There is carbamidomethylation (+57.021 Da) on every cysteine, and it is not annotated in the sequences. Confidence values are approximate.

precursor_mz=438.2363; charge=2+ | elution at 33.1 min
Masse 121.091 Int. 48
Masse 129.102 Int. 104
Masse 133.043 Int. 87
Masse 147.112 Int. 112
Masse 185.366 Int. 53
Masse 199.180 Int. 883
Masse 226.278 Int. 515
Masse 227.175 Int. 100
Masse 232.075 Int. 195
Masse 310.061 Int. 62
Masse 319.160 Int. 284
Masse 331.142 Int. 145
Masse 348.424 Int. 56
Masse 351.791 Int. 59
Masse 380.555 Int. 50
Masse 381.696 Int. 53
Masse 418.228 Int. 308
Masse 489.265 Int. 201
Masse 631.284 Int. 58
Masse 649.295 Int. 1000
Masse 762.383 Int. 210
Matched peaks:
| m/z | ion |
|---|---|
| 147.112 | y1 +K |
| 319.160 | y3 +GD |
| 418.228 | y4 +V |
| 489.265 | y5 +A |
| 649.295 | y6 +C |
| 762.383 | y7 +I |
| 381.696 | y7++ |
| 227.175 | b2 +LI |
| 129.102 | y1-H2O |
| 631.284 | y6-H2O |
| 199.180 | a2 |
| 232.075 | CA internal |
| 331.142 | CAV internal |
| 133.043 | imm(C(cam)) |
Candidates:
1. LICAVGDK: 99%
Mods: only the fixed ones | Formula: C37H66N10O12S | Matched intensity: 82% | Bond coverage: 6 of 7 | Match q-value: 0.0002

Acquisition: Organisms in this study: Synechocystis sp. PCC 6803 and Chlamydomonas reinhardtii. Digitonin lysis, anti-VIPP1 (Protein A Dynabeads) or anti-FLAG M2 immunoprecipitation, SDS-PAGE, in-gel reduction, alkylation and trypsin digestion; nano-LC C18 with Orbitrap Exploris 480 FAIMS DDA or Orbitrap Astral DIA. Sample details: extract: co-immunoprecipitation eluate, in-gel trypsin digest. The protease used was trypsin. Which fragmentation method? HCD.